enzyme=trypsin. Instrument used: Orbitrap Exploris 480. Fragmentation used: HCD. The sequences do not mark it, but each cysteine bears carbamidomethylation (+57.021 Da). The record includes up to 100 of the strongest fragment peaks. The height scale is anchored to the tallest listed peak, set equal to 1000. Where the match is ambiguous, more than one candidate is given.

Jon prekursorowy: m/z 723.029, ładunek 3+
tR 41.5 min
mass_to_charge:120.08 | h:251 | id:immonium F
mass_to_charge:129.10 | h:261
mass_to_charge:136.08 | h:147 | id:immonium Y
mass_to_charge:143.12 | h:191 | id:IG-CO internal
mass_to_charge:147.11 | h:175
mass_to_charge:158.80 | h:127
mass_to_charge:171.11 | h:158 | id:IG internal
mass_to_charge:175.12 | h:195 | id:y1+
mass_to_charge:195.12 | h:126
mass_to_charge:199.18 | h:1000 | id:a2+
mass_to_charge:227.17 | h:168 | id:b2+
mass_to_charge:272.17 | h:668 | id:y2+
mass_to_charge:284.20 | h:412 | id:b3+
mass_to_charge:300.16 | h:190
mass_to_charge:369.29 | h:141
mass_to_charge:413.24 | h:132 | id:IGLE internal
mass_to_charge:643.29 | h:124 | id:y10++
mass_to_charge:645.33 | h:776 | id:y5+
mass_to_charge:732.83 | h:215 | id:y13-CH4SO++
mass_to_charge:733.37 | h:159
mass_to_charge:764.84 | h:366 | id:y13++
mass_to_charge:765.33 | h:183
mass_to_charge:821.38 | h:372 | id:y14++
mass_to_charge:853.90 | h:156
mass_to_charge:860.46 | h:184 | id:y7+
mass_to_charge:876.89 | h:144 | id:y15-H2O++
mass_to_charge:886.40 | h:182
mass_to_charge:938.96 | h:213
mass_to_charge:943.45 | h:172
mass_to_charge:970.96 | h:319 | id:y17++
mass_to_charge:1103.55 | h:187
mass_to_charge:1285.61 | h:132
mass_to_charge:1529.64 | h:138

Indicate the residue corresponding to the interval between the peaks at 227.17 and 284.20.
Difference 57.03, in line with glycine (G) (residue mass 57.02).

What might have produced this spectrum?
{"IIGLELGADDYM(ox)SKPFEPR": "99%"}

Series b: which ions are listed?
b2 and b3.